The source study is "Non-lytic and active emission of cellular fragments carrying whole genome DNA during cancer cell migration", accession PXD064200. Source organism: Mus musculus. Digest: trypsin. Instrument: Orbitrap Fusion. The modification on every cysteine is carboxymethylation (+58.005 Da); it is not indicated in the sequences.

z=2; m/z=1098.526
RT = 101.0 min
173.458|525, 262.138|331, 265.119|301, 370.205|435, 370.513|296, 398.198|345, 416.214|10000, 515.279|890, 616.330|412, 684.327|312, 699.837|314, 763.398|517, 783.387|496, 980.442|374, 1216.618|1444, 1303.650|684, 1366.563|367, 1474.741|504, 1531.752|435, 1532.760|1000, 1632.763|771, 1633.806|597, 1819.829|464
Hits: {"ITYGETGGNSPVQEFTVPGS(+27.99)K": "fairly confident"}
Chemical formula: C96H146N24O35; Matched intensity: 78%; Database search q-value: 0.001; Source protein: Fibronectin (Fn1, P11276); Residues: 1570-1590; Observed mass: 2195.037 Da; Order not fixed by the main ion series: I1-E5, G8-N9, P11-E14, P18-G19, S20-K21
Annotated peaks:
173.458|525 "?", 262.138|331 "y2", 265.119|301 "internal TY", 370.205|435 "?", 370.513|296 "?", 398.198|345 "y4-H2O", 416.214|10000 "y4", 515.279|890 "y5", 616.330|412 "y6", 684.327|312 "?", 699.837|314 "?", 763.398|517 "y7", 783.387|496 "?", 980.442|374 "b10", 1216.618|1444 "y11", 1303.650|684 "y12", 1366.563|367 "?", 1474.741|504 "y14", 1531.752|435 "y15", 1532.760|1000 "?", 1632.763|771 "y16", 1633.806|597 "?", 1819.829|464 "?"